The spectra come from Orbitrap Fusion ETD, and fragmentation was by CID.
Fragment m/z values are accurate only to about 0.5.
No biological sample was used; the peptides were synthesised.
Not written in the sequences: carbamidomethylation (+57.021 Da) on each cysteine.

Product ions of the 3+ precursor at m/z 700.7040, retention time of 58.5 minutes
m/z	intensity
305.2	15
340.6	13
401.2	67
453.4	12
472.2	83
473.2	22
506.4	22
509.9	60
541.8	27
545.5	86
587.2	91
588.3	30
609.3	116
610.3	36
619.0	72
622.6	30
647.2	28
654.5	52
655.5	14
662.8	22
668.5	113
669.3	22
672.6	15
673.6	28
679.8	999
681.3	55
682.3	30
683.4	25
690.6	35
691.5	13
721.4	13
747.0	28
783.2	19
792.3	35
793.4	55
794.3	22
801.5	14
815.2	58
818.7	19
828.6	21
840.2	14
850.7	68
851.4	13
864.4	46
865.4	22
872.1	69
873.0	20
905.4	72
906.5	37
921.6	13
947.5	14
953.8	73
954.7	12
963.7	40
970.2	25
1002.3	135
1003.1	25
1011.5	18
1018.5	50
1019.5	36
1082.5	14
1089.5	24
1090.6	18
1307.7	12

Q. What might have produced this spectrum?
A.
1. PPYSYIALIAM(ox)AIAHAPER, 99%

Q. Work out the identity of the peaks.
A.
- y18^2+, 1002.3
- y5, 609.3
- y18^3+, 668.5
- b10^2+, 545.5
- y4, 472.2
- b11^2+, 619.0
- b8, 905.4
- y16^2+, 872.1
- y3, 401.2
- b9^2+, 509.9
- y7, 793.4
- y13-H2O^2+, 681.3
- b9, 1018.5
- y8, 864.4
- b18^2+, 963.7
- b8 isotope, 906.5
- y5 isotope, 610.3
- b9 isotope, 1019.5
- b7, 792.3
- y14^2+, 747.0
- y10^2+, 541.8
- b10, 1089.5
- y4 isotope, 473.2
- y9^2+, 506.4
- y8 isotope, 865.4
- y7 isotope, 794.3
- y15^2+, 828.6
- y9, 1011.5
- b10 isotope, 1090.6
- y10, 1082.5

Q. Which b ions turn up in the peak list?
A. b7, b8, b9, b10, b11 and b18.